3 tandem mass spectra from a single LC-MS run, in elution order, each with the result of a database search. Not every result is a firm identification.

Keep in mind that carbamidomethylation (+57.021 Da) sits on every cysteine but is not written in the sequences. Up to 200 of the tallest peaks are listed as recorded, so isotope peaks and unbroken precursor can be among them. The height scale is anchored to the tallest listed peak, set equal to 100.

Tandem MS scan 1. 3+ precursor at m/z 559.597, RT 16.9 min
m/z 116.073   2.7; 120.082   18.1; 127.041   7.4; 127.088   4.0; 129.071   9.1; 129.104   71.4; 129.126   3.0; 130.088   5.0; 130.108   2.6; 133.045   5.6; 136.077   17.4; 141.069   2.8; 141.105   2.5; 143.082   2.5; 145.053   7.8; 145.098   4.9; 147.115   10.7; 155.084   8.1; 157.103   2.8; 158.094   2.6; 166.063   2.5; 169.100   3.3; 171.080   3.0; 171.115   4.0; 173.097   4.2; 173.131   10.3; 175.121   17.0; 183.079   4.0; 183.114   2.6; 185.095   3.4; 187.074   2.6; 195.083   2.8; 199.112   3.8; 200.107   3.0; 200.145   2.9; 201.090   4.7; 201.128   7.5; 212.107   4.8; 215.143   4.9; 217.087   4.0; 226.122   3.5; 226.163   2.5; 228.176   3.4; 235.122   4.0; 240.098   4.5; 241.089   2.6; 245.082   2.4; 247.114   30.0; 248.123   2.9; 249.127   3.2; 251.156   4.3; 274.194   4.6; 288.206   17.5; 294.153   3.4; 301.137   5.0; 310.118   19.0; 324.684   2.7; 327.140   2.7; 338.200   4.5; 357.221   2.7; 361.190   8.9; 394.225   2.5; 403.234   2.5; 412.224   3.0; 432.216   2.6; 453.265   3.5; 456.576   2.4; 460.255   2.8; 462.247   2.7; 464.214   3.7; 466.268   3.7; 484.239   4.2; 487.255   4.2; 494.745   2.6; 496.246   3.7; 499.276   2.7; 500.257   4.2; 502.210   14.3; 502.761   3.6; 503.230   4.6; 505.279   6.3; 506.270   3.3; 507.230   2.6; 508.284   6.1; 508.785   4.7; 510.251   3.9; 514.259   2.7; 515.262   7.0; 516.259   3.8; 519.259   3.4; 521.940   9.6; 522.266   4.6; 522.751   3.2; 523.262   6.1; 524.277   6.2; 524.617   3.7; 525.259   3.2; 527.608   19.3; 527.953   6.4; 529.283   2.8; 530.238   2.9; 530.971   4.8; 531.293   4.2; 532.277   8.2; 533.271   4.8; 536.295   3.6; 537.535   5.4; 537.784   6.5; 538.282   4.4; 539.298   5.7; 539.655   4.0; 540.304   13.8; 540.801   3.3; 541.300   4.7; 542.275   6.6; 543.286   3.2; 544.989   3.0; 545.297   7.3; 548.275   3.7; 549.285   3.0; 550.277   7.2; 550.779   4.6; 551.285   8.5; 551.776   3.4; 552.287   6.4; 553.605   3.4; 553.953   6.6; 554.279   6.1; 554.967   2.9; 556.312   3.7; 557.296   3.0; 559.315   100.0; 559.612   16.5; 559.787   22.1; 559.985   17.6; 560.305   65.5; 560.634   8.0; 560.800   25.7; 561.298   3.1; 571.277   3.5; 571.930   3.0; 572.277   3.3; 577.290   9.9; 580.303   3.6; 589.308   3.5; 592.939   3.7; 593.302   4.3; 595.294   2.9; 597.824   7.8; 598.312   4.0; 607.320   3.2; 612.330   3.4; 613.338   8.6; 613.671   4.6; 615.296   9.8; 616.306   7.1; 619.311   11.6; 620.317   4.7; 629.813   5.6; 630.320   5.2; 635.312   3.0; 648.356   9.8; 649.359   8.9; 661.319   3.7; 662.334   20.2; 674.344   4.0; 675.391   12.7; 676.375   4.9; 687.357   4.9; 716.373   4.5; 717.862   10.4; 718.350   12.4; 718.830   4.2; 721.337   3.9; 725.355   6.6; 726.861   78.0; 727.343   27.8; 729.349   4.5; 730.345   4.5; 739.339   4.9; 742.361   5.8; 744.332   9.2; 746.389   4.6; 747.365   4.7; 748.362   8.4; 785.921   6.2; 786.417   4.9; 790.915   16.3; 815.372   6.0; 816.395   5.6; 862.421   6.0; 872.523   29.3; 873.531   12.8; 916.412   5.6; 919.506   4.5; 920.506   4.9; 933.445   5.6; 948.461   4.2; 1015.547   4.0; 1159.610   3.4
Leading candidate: HYSNIEANESEEVR (high)
Cleavages seen: 11 of 13; Protein match: Calpain small subunit 1 (CAPNS1, P04632); Peptide ends: one end was not made by the enzyme
Interpreted peaks: 136.077 Imm-Y, 158.094 y1-NH3, 175.121 y1, 274.194 y2, 301.137 b2, 403.234 y3, 502.210 b4, 514.259 y4-H2O, 515.262 y4-NH3, 532.277 y4, 615.296 b5, 619.311 y5, 620.317 y5 M+1, 744.332 b6, 748.362 y6, 815.372 b7, 916.412 y8-NH3, 933.445 y8

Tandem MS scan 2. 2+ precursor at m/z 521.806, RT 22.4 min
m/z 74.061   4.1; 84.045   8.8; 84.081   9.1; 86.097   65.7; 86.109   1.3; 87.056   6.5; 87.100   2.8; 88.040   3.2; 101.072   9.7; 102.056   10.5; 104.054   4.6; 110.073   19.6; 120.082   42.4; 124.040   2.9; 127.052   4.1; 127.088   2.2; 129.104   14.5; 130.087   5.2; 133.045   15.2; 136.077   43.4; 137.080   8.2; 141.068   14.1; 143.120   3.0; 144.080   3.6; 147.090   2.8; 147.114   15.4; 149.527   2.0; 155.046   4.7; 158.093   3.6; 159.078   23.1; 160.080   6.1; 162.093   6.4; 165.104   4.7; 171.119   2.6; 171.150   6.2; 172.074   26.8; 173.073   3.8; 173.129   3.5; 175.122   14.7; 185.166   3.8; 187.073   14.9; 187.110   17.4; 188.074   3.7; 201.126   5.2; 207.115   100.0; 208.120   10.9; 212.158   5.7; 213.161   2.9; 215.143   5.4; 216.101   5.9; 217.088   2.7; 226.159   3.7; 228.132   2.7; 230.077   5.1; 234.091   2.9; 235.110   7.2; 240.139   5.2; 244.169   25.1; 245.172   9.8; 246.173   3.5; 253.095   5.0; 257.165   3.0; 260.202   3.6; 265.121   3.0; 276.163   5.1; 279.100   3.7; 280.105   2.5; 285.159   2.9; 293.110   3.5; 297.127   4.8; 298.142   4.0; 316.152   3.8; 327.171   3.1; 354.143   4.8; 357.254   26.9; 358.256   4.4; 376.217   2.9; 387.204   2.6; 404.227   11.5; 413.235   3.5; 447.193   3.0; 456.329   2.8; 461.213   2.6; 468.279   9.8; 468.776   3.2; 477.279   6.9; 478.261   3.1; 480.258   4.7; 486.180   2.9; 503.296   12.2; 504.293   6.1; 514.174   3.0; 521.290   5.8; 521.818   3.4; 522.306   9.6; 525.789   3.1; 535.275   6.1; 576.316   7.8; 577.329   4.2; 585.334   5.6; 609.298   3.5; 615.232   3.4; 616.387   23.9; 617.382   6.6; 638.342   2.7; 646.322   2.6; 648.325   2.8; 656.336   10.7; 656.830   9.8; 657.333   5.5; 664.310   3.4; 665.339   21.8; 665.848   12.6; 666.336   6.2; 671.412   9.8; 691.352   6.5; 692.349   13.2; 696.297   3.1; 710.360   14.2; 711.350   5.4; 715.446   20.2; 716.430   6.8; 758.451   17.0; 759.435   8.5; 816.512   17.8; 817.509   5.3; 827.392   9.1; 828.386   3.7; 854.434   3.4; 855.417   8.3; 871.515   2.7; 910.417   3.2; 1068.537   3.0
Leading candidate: GNLSSQVPLK (moderate)
Interpreted peaks: 84.045 Imm-Q-NH3, 84.081 Imm-K-NH3, 86.097 Imm-L/I, 87.056 Imm-N, 87.100 Imm-L/I M+1, 101.072 Imm-Q, 129.104 y1-H2O, 130.087 y1-NH3, 144.080 a2, 147.114 y1, 155.046 b2-NH3, 172.074 b2, 257.165 a3, 260.202 y2, 285.159 b3, 357.254 y3, 358.256 y3 M+1, 456.329 y4, 671.412 y6, 758.451 y7

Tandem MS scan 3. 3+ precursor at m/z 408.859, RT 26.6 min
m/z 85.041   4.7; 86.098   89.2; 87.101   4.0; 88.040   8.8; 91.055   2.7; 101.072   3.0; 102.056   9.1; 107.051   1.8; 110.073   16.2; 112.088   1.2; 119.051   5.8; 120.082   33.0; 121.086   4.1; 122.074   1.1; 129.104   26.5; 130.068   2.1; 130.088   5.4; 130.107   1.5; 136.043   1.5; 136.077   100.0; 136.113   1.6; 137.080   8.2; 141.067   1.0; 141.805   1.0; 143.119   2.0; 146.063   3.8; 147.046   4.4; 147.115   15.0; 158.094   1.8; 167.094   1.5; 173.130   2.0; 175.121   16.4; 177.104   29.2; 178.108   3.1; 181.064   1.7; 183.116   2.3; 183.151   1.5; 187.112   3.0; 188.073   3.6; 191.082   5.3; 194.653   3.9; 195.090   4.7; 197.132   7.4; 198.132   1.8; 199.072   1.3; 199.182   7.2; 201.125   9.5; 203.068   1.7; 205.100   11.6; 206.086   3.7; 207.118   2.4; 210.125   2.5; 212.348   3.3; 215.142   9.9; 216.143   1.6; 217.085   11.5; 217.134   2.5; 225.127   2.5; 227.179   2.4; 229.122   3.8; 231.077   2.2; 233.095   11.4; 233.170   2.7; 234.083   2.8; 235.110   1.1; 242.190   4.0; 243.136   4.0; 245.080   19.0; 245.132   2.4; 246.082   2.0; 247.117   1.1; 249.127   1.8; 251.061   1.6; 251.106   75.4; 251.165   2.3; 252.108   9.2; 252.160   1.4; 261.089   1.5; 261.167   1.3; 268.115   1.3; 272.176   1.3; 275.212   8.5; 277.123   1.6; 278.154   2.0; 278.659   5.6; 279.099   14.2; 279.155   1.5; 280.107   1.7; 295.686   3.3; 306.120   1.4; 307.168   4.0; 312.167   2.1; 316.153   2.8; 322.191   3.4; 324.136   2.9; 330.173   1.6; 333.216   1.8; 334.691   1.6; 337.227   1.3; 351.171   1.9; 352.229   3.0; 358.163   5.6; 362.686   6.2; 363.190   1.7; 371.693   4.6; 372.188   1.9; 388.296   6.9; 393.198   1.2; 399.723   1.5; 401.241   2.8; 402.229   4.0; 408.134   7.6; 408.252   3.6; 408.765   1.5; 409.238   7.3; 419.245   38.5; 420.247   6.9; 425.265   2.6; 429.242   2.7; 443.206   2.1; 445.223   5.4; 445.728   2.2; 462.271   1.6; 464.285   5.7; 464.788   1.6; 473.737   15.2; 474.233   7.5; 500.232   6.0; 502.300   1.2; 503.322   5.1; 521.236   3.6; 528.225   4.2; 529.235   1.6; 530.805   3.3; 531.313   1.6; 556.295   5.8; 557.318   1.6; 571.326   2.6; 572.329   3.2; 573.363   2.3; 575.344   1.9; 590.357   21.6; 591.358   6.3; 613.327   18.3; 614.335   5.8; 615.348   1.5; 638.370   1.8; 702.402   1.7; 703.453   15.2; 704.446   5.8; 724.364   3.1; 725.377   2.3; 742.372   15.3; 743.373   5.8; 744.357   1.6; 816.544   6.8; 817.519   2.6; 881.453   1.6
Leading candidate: DYGFEGHPFR (very high)
Cleavages seen: 8 of 9; Protein match: NADH dehydrogenase [ubiquinone] iron-sulfur protein 3, mitochondrial (NDUFS3, O75489); Peptide ends: one end was not made by the enzyme
Interpreted peaks: 88.040 a1, 102.056 Imm-E, 110.073 Imm-H, 112.088 Imm-R-NH3, 120.082 Imm-F, 121.086 Imm-F M+1, 136.077 Imm-Y, 137.080 Imm-Y M+1, 158.094 y1-NH3, 167.094 int GH-CO, 175.121 y1, 177.104 int GF-CO, 178.108 int GF-CO M+1, 195.090 int GH, 205.100 int GF, 210.125 y3 2+, 217.134 int PF-CO, 245.132 int PF, 249.127 int FE-CO, 251.106 a2, 252.108 a2 M+1, 261.089 b2-H2O, 277.123 int FE, 278.659 y4 2+, 279.099 b2, 307.168 y5 2+, 322.191 y2, 324.136 int EGH, 362.686 y6-H2O 2+, 363.190 y6-H2O 2+ M+1, 371.693 y6 2+, 419.245 y3, 420.247 y3 M+1, 445.223 y7 2+, 445.728 y7 2+ M+1, 473.737 y8 2+, 556.295 y4, 613.327 y5, 614.335 y5 M+1, 724.364 y6-H2O, 742.372 y6, 743.373 y6 M+1

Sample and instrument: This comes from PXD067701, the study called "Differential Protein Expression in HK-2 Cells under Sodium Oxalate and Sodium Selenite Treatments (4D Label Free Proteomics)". Organism(s): Homo sapiens. Sample conditions: strain: HK-2; material: cells. The peptides result from digestion with trypsin. These are HCD spectra acquired on Q Exactive.